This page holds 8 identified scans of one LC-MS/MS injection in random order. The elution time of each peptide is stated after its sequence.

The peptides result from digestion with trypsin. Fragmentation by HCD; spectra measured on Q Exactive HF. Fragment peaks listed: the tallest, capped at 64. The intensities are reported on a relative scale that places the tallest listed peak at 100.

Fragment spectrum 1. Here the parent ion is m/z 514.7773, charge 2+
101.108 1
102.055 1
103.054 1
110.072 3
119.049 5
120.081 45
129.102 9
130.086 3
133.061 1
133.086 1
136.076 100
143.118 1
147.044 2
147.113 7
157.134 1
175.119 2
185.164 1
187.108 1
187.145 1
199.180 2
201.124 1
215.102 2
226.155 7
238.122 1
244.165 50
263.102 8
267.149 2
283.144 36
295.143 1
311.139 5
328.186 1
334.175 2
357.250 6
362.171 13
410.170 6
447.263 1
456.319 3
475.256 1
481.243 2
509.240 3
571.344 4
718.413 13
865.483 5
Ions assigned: imm. Y at 136.076 | y2 at 244.165 | imm. F at 120.081 | a2 at 283.144 | internal FN(+0.98)V at 362.171 | y6 at 718.413 | y1-H2O at 129.102 | internal FN(+0.98) at 263.102 | y2-H2O at 226.155 | y1 at 147.113 | internal FFN(+0.98) at 410.170 | y3 at 357.250 | b2 at 311.139 | y7 at 865.483 | y5 at 571.344 | y4 at 456.319 | internal FFN(+0.98)V at 509.240 | y1-NH3 at 130.086 | internal FF-CO at 267.149 | internal N(+0.98)V at 215.102 | imm. K at 101.108 | internal FF at 295.143 | internal FN(+0.98)VL at 475.256 | internal N(+0.98)VL at 328.186 | internal N(+0.98)V-CO at 187.108
Proposed peptide: YFFN(+0.98)VLPK - firm, 99%
Retention time: 51.9 min

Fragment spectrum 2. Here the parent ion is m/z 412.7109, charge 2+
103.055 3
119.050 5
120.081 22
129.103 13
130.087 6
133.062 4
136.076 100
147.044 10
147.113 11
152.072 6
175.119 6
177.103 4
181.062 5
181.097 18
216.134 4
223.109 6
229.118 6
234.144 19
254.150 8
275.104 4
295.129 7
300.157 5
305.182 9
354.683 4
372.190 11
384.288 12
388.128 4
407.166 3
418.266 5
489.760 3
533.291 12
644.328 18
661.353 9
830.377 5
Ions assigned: imm. Y at 136.076 | y2 at 234.144 | y6-NH3 at 644.328 | y1-H2O at 129.103 | y5 at 533.291 | y1 at 147.113 | y6 at 661.353 | y3 at 305.182 | y1-NH3 at 130.087 | internal DL at 229.118 | y4 at 418.266 | internal DLA at 300.157 | b2-NH3 at 275.104 | y2-H2O at 216.134
Proposed peptide: YQDLASK - firm, 99%
Retention time: 11.6 min

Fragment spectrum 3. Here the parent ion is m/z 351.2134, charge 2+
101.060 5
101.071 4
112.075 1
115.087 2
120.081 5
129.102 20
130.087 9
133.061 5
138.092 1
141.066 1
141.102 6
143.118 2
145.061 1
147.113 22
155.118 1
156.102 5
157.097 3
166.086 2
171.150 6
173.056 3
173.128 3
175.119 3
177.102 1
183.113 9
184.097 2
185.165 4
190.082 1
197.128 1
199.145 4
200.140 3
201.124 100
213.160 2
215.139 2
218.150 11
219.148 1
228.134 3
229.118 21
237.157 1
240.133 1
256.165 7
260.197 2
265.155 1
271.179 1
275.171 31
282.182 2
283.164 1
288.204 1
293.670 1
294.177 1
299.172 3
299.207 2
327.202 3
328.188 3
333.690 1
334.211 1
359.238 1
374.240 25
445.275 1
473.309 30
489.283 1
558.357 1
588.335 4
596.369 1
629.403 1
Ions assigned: a2 at 201.124 | y3 at 275.171 | y5 at 473.309 | y4 at 374.240 | y1 at 147.113 | b2 at 229.118 | y1-H2O at 129.102 | y2 at 218.150 | y1-NH3 at 130.087 | internal VVG at 256.165 | internal VV-CO at 171.150 | internal VV at 199.145 | internal LV-CO at 185.165 | y2-H2O at 200.140 | b3 at 328.188 | internal VGA at 228.134 | internal VG at 157.097 | internal VVGA at 327.202 | internal LV at 213.160 | y5(2+) at 237.157
Proposed peptide: DLVVGAK - good, 95%
Retention time: 17.3 min

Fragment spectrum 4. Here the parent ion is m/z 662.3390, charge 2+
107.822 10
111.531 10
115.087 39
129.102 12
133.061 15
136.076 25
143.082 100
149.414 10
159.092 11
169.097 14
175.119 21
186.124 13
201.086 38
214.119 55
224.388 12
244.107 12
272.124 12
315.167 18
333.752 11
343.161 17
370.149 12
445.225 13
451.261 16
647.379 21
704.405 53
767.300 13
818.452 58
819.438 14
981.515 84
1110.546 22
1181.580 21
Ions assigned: b2 at 143.082 | y8 at 981.515 | y7 at 818.452 | b3 at 214.119 | y6 at 704.405 | a2 at 115.087 | internal AE at 201.086 | imm. Y at 136.076 | y9 at 1110.546 | y5 at 647.379 | y1 at 175.119 | y10 at 1181.580 | a4 at 315.167 | b4 at 343.161 | y3 at 451.261 | a3 at 186.124 | internal AAE at 272.124
Proposed peptide: AAAEYNGPVYLR - firm, 99%
Retention time: 31.6 min

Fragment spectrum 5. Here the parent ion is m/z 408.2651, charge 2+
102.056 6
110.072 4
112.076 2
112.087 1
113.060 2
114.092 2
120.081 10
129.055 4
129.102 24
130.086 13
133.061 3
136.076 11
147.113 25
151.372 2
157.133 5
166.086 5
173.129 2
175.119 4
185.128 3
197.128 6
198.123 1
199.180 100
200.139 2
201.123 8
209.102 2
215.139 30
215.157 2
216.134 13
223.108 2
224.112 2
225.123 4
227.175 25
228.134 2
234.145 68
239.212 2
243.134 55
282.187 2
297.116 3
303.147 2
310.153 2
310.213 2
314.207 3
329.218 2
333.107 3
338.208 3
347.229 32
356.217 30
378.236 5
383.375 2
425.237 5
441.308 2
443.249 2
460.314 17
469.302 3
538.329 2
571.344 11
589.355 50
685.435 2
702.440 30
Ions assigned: a2 at 199.180 | y2 at 234.145 | internal LE at 243.134 | y5 at 589.355 | y3 at 347.229 | internal LE-CO at 215.139 | b3 at 356.217 | y6 at 702.440 | b2 at 227.175 | y1 at 147.113 | y1-H2O at 129.102 | y4 at 460.314 | y2-H2O at 216.134 | y1-NH3 at 130.086 | y5-H2O at 571.344 | internal IS at 201.123 | imm. E at 102.056 | internal LE-H2O at 225.123 | b3-H2O at 338.208 | b4 at 469.302 | internal LIS at 314.207 | internal IS-CO at 173.129 | internal ELIS at 443.249 | y3-H2O at 329.218 | a4 at 441.308
Proposed peptide: LLELISK - firm, 98%
Retention time: 35.2 min

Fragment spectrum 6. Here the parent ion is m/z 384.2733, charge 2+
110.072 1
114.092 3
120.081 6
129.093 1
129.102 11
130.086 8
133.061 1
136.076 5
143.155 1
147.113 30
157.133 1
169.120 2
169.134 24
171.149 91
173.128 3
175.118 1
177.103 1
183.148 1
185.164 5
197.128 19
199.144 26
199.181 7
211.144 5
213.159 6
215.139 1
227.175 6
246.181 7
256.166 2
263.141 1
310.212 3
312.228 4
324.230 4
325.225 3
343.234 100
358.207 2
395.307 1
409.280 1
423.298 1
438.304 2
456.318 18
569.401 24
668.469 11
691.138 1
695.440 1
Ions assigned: y3 at 343.234 | a2 at 171.149 | y1 at 147.113 | b2 at 199.144 | y5 at 569.401 | internal PV-CO at 169.134 | internal PV at 197.128 | y4 at 456.318 | y6 at 668.469 | y1-H2O at 129.102 | y1-NH3 at 130.086 | internal LL-CO at 199.181 | y2 at 246.181 | internal VL at 213.159 | internal LL at 227.175 | internal VL-CO at 185.164 | internal LP at 211.144 | internal LLP at 324.230 | b3 at 312.228 | y3-H2O at 325.225 | internal LPV at 310.212 | y4-H2O at 438.304 | internal LP-CO at 183.148 | internal VLLP at 423.298
Proposed peptide: VVLLPVK - firm, 99%
Retention time: 33.2 min

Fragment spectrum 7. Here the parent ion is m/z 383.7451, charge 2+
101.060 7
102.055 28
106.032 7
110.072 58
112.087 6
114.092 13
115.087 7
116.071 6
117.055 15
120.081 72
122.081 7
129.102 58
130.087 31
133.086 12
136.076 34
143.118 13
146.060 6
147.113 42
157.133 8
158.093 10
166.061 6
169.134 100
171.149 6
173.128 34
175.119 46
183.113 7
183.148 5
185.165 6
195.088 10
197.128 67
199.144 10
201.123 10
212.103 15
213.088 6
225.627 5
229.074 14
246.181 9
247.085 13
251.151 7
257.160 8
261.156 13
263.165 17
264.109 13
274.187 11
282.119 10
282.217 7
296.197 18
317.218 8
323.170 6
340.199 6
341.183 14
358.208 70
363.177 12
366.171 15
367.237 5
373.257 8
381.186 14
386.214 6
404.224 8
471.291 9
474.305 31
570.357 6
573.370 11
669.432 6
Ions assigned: a2 at 169.134 | y3 at 358.208 | b2 at 197.128 | y1-H2O at 129.102 | y1 at 147.113 | y1-NH3 at 130.087 | b3 at 296.197 | y3-NH3 at 341.183 | y2 at 261.156 | y4 at 471.291 | y5 at 570.357 | y6 at 669.432 | y3-H2O at 340.199
Proposed peptide: PVVIPNK - firm, 99%
Retention time: 51.0 min

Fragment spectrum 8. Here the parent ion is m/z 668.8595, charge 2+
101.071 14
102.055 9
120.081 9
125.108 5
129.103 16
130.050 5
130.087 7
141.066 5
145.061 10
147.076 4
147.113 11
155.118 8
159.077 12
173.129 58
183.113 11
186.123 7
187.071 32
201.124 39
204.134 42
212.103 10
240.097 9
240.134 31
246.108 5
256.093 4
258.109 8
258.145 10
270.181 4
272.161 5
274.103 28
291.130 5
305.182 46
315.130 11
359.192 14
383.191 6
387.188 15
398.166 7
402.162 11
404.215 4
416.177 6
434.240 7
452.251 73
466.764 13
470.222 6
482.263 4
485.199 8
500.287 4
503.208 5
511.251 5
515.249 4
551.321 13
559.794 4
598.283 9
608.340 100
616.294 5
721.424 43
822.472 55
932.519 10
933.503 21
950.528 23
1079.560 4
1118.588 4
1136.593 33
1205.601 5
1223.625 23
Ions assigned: y6 at 608.340 | y4 at 452.251 | a2 at 173.129 | y8 at 822.472 | y3 at 305.182 | y7 at 721.424 | y2 at 204.134 | b2 at 201.124 | y11 at 1136.593 | internal GE at 187.071 | b3-H2O at 240.134 | internal SGE at 274.103 | y12 at 1223.625 | y9 at 950.528 | y9-NH3 at 933.503 | y1-H2O at 129.103 | b4 at 387.188 | imm. Q at 101.071 | a4 at 359.192 | y5 at 551.321 | y9-H2O(2+) at 466.764 | internal TG at 159.077 | b2-H2O at 183.113 | internal SGEQ at 402.162 | y1 at 147.113 | internal GEQ at 315.130 | internal SG at 145.061 | y9-H2O at 932.519 | b3 at 258.145 | imm. E at 102.055 | imm. F at 120.081 | internal EQ-H2O at 240.097 | b6-H2O at 598.283 | internal EQ at 258.109 | y1-NH3 at 130.087 | y2-H2O at 186.123 | y4-H2O at 434.240 | internal GEQT at 416.177 | internal TG-H2O at 141.066 | internal TIG at 272.161 | b6 at 616.294 | y11-H2O(2+) at 559.794 | internal SGE-H2O at 256.093 | internal IGV at 270.181 | b5 at 515.249 | y11-H2O at 1118.588
Proposed peptide: LSGEQTIGVFTGK - firm, 99%
Retention time: 47.8 min